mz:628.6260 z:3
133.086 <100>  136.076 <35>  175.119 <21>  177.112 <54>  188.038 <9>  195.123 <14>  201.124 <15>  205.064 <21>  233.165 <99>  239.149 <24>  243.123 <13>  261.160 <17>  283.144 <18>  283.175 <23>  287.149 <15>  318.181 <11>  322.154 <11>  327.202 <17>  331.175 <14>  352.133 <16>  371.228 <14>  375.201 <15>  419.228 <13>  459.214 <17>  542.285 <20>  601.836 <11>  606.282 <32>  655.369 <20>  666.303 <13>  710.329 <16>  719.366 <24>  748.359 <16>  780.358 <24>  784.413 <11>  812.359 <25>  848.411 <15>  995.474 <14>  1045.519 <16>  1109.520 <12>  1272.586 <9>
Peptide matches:
  FLGM[Oxidation]FYNFEIFHM[Oxidation]R 0.99
Molecular formula: C90H122N20O21S2 | Precursor error: +1.4 ppm | Source protein: Eukaryotic translation initiation factor 3 subunit B (eIF3b, Q0E940)
Peak identities: 233.17 -> a2; 136.08 -> imm Y; 606.28 -> y4; 812.36 -> y12++; 780.36 -> y12-CH4SO++; 719.37 -> y5; 175.12 -> y1; 205.06 -> GM[Oxidation] internal; 542.29 -> y4-CH4SO; 655.37 -> y5-CH4SO; 459.21 -> y3; 261.16 -> b2; 1045.52 -> y8-CH4SO; 710.33 -> y10++; 352.13 -> GM[Oxidation]F internal; 848.41 -> y6; 995.47 -> y7; 1109.52 -> y8; 784.41 -> y6-CH4SO; 318.18 -> b3; 322.15 -> y2; 1272.59 -> y9

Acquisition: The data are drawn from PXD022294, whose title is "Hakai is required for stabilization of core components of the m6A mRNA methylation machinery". Species sampled: Drosophila melanogaster. Experimental condition: strain: S2R+; material: cells; genotype: control knockdown (lacZ dsRNA). The peptides come from proteins digested with trypsin. Which instrument and fragmentation? Q Exactive Plus and HCD.